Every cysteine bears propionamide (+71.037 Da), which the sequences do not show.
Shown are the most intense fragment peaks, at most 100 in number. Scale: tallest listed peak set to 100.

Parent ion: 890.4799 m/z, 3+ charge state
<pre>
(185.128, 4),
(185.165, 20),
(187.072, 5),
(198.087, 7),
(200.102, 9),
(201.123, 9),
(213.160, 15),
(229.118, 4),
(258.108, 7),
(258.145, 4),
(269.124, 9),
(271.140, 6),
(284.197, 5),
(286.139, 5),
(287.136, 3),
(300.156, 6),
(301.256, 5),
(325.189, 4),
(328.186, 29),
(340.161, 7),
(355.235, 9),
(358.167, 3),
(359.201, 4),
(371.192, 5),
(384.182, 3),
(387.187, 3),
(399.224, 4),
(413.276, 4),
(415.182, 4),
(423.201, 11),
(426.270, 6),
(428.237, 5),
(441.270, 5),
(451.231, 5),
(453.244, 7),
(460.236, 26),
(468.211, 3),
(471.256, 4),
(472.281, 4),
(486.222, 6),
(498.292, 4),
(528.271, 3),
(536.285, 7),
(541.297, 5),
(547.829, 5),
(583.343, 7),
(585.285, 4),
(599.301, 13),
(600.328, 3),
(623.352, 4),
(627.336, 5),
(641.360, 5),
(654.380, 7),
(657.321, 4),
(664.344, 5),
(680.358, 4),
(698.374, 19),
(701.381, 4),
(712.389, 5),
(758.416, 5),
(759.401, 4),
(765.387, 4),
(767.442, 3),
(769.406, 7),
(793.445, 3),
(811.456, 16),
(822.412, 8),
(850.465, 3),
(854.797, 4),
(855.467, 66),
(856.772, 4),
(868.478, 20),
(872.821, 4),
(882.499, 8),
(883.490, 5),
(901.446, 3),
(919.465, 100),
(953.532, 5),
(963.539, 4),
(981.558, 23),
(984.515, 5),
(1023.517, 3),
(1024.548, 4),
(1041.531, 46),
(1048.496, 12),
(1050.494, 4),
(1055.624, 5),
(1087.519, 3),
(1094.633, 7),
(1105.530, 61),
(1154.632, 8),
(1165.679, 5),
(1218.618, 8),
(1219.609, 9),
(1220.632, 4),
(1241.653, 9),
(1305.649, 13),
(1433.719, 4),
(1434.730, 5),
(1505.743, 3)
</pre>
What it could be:
1. LVDLGEAIGIIAAQSIGEPGTQLTM[Oxidation]R | secure, 99%
PTMs: oxidation on M25
Elemental formula: C115H197N31O39S
Calculated monoisotopic mass: 2668.4106 Da
Explained intensity: 75%
Bond coverage: 20 of 25
Precursor neutral mass: 2668.418 Da
Order not fixed by the main ion series: L1-V2, A13-Q14, G17-E18, T24-R26
Peak labels:
* 423.201 = y3
* 536.285 = y4
* 664.344 = y5
* 765.387 = y6
* 822.412 = y7
* 919.465 = y8
* 460.236 = y8^2+
* 1105.530 = y10
* 1218.618 = y11
* 1305.649 = y12
* 213.160 = b2
* 328.186 = b3
* 441.270 = b4
* 498.292 = b5
* 627.336 = b6
* 698.374 = b7
* 811.456 = b8
* 868.478 = b9
* 981.558 = b10
* 1094.633 = b11
* 1165.679 = b12
* 359.201 = y3-CH4SO
* 758.416 = y7-CH4SO
* 855.467 = y8-CH4SO
* 901.446 = y8-H2O
* 428.237 = y8-CH4SO^2+
* 451.231 = y8-H2O^2+
* 984.515 = y9-CH4SO
* 1041.531 = y10-CH4SO
* 1087.519 = y10-H2O
* 1241.653 = y12-CH4SO
* 1220.632 = y24-NH3^2+
* 680.358 = b7-H2O
* 793.445 = b8-H2O
* 850.465 = b9-H2O
* 963.539 = b10-H2O
* 185.165 = a2
* 413.276 = a4
* 185.128 = internal AI
* 187.072 = internal GE
* 200.102 = internal AQ
* 201.123 = internal SI
* 229.118 = internal DL
* 258.108 = internal GEA
* 258.145 = internal SIG
* 269.124 = internal AQS-H2O
* 271.140 = internal AAQ
* 284.197 = internal IGI
* 286.139 = internal DLG
* 287.136 = internal AQS
* 300.156 = internal LGE
* 355.235 = internal AIGI
* 371.192 = internal LGEA
* 387.187 = internal SIGE
* 415.182 = internal DLGE

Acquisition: The sample: method: Q Exactive HF. For digestion, trypsin was used. Which fragmentation method? HCD.